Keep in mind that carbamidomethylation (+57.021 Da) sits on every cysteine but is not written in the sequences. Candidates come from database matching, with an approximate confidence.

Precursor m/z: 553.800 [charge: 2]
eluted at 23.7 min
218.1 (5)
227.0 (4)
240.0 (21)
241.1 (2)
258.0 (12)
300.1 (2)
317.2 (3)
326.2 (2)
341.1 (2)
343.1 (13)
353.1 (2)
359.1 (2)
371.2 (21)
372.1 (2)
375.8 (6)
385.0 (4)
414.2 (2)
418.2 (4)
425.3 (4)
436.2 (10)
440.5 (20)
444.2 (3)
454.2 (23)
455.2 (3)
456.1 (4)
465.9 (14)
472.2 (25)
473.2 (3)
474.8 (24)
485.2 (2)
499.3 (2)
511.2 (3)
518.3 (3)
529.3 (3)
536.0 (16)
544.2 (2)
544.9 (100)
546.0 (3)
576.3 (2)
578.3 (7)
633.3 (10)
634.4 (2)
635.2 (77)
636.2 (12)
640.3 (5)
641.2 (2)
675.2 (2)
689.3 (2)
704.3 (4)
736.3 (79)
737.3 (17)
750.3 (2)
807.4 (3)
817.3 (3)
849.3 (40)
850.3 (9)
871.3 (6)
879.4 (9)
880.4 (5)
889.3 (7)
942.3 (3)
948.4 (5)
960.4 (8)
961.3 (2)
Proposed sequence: ASVLTGCTVAK (very strong)
Mods: only the fixed ones; Elemental formula: C46H83N13O16S; Matched intensity: 81%; Bond coverage: 10 of 10; Peptide ends: one end was not made by the enzyme; Order not fixed by the main ion series: none
Peaks accounted for: 544.9 precursor-H2O++, 736.3 y7, 635.2 y6, 849.3 y8, 472.2 b5, 474.8 y9++, 454.2 b5-H2O, 371.2 b4, 240.0 b3-H2O, 737.3 y7 isotope, 465.9 y9-H2O++, 343.1 a4, 636.2 y6 isotope, 258.0 b3, 850.3 y8 isotope, 960.4 b10, 889.3 b9, 578.3 y5, 871.3 b9-H2O, 218.1 y2, 948.4 y9, 425.3 y8++, 418.2 y4, 942.3 b10-H2O, 473.2 b5 isotope, 529.3 b6, 455.2 b5-H2O isotope, 444.2 a5, 317.2 y3, 511.2 b6-H2O, 518.3 y10++, 689.3 b7, 353.1 b4-H2O, 372.1 b4 isotope, 961.3 b10 isotope

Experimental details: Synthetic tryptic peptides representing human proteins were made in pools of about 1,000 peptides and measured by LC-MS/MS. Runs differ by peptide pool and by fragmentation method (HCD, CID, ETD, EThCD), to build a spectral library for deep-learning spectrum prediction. The sample: run type: standard; material: synthetic tryptic peptide pool. Spectra from Orbitrap Fusion ETD, fragmentation method CID. MS2 resolution: low (0.5 m/z tolerance). These are synthetic peptides, not a digest.